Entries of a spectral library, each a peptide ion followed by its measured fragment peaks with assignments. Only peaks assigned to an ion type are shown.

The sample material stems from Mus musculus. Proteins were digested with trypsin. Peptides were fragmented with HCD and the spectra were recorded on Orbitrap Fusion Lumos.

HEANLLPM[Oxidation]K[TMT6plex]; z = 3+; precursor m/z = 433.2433
230.170 58.5 (intact tag)
239.114 9.2 (a2)
249.098 6.9 (b2-H2O)
267.109 34.7 (b2)
278.687 7.5 (y3-CH4SO++)
310.686 9.4 (y3++)
315.130 4.4 (int. EAN)
320.135 10.9 (b3-H2O)
338.146 8.3 (b3)
359.249 3.7 (y1-NH3)
376.276 100.0 (y1)
424.194 8.0 (a4)
452.189 46.4 (b4)
459.313 49.8 (y2-CH4SO)
523.311 15.5 (y2)
537.278 17.3 (a5)
556.366 61.0 (y3-CH4SO)
565.273 24.4 (b5)
620.364 12.4 (y3)
Probability correct: 0.99

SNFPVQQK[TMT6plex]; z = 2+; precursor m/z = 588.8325
120.081 10.2 (imm F)
169.134 22.4 (int. PV-CO)
174.087 3.9 (a2)
185.056 7.5 (b2-NH3)
197.129 9.3 (int. PV)
202.082 38.7 (b2)
217.134 3.3 (int. FP-CO)
230.170 22.2 (intact tag)
245.129 3.9 (int. FP)
325.187 7.8 (int. PVQ)
349.151 4.7 (b3)
376.276 100.0 (y1)
406.248 3.9 (y5-NH3++)
414.761 11.6 (y5++)
429.178 2.3 (b4-NH3)
486.324 3.4 (y2-H2O)
487.308 9.3 (y2-NH3)
488.295 3.8 (y6++)
504.335 39.1 (y2)
614.382 5.6 (y3-H2O)
615.366 24.5 (y3-NH3)
632.393 53.8 (y3)
714.435 2.9 (y4-NH3)
731.461 25.7 (y4)
811.487 3.1 (y5-NH3)
828.514 54.2 (y5)
975.581 2.1 (y6)
Probability correct: 0.99

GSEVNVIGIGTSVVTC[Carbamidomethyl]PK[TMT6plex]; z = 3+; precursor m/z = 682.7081
133.043 4.9 (imm C(cam))
145.061 2.7 (b2)
173.128 2.7 (int. VT-CO)
183.113 2.6 (int. VT-H2O)
186.123 3.5 (int. VN-CO)
201.123 4.5 (int. VT)
214.118 6.8 (int. VN)
230.170 21.2 (intact tag)
237.168 4.9 (y2++)
256.093 8.7 (b3-H2O)
262.085 2.9 (int. TC[Carbamidomethyl])
274.103 4.5 (b3)
313.187 2.5 (int. VNV)
317.183 4.4 (y3++)
327.203 2.3 (int. NVI)
343.161 2.2 (int. EVN)
345.176 2.6 (a4)
373.172 3.3 (b4)
376.276 34.5 (y1)
384.224 3.9 (int. NVIG)
470.188 2.7 (b5-NH3)
473.328 100.0 (y2)
569.254 2.5 (b6-NH3)
586.282 5.3 (b6)
633.359 13.8 (y3)
699.369 2.7 (b7)
734.407 26.6 (y4)
833.475 15.2 (y5)
1019.573 2.7 (y7)
Probability correct: 0.99

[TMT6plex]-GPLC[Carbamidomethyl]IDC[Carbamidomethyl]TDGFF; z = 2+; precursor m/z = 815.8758
120.081 81.0 (imm F)
133.043 14.8 (imm C(cam))
166.086 5.8 (y1)
177.102 11.6 (int. GF-CO)
205.097 2.8 (int. GF)
217.082 5.9 (int. TD)
229.118 3.7 (int. ID)
230.170 16.7 (intact tag)
246.127 3.1 (int. LC[Carbamidomethyl]-CO)
274.103 5.5 (int. TDG)
274.119 4.5 (int. LC[Carbamidomethyl])
276.065 5.6 (int. DC[Carbamidomethyl])
287.192 10.1 (b1)
313.155 5.5 (y2)
377.113 2.7 (int. DC[Carbamidomethyl]T)
384.244 4.8 (b2)
389.149 5.8 (int. C[Carbamidomethyl]ID)
469.334 19.8 (a3)
497.329 50.4 (b3)
629.364 23.8 (a4)
657.359 100.0 (b4)
742.449 15.8 (a5)
770.443 25.6 (b5)
885.470 94.4 (b6)
1017.506 16.0 (a7)
1045.499 13.6 (b7)
1118.553 3.9 (a8)
1146.546 2.9 (b8)
1261.575 27.3 (b9)
1318.597 23.7 (b10)
Probability correct: 0.99

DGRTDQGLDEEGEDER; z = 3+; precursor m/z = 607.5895
175.119 16.7 (y1)
304.161 100.0 (y2)
419.188 14.7 (y3)
545.231 38.2 (b5)
605.253 71.6 (y5)
673.292 15.1 (b6)
702.317 29.6 (a7)
730.312 96.2 (b7)
734.296 33.0 (y6)
843.396 23.3 (b8)
845.333 18.9 (y7-H2O)
863.338 21.4 (y7)
958.420 34.0 (b9)
978.363 42.0 (y8)
Probability correct: 0.99